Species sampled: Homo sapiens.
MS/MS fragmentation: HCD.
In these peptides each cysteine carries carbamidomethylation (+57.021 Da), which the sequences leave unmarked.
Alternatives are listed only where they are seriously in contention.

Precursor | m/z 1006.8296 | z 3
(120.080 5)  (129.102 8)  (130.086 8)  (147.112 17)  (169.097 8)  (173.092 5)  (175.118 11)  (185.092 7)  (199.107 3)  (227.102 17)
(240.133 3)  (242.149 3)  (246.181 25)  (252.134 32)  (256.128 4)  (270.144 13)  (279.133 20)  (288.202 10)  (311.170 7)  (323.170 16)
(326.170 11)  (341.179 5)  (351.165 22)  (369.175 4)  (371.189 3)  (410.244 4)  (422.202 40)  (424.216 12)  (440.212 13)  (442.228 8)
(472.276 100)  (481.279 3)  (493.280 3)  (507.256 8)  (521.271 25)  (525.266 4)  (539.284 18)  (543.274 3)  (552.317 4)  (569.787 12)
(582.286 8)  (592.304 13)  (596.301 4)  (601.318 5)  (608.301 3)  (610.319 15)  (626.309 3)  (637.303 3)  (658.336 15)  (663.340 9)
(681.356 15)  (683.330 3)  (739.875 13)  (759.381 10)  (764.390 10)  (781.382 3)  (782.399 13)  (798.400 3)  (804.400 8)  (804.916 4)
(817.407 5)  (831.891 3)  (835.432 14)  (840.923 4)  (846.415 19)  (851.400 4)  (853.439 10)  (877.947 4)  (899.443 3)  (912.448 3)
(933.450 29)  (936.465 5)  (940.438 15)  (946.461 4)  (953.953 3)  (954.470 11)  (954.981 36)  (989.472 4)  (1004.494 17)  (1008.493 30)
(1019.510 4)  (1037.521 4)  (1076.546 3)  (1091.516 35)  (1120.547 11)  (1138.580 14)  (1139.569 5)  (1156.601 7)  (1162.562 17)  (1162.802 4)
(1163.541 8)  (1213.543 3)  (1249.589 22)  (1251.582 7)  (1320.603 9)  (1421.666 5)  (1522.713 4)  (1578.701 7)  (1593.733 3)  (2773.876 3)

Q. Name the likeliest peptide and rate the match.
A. EPAAAVAATATTTPATATTASASASSTGEPEVK
Confidence: 0.99
Could also be: none

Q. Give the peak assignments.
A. 472.276 y4 | 422.202 b5-H2O | 1091.516 y11 | 933.450 y9 | 246.181 y2 | 521.271 b6-H2O | 351.165 b4-H2O | 1249.589 y13 | 846.415 y8 | 539.284 b6 | 227.102 b2 | 147.112 y1 | 1162.562 y12 | 1004.494 y10 | 610.319 b7 | 681.356 b8 | 658.336 y6 | 835.432 b10-H2O | 1138.580 b13-H2O | 592.304 b7-H2O | 782.399 b9 | 440.212 b5 | 270.144 a3 | 326.170 internal PEV | 764.390 b9-H2O | 853.439 b10 | 759.381 y7 | 1320.603 y14 | 663.340 b8-H2O | 129.102 y1-H2O | 130.086 y1-NH3 | 169.097 internal PA | 442.228 internal PATAT | 311.170 internal PAAA | 1156.601 b13 | 341.179 a4 | 1421.666 y15 | 173.092 internal AT | 936.465 b11-H2O | 601.318 y5 | 1522.713 y16 | 1037.521 b12-H2O | 369.175 b4 | 371.189 y7-H2O++ | 481.279 internal PAAAVA | 240.133 internal PAA | 199.107 a2 | 242.149 internal AAV | 1593.733 y17 | 543.274 internal PATATT

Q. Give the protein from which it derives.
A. Forkhead box protein K1 (FOXK1, P85037), residues 671 to 703.